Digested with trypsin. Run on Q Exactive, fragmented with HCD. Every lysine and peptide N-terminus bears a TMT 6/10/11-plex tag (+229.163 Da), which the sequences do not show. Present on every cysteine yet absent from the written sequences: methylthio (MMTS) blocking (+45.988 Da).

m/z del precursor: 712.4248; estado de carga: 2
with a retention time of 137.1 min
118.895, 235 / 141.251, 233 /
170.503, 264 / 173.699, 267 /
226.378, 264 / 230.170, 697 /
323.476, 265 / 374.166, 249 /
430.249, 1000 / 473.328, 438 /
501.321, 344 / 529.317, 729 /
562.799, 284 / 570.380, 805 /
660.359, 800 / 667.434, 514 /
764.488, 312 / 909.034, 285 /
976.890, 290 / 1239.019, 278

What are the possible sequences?
AEVMPPPPK
Confidence: 99%

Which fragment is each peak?
whole tag 230.170 | b2 430.249 | y2 473.328 | a3 501.321 | b3 529.317 | y3 570.380 | b4 660.359 | y4 667.434 | y5 764.488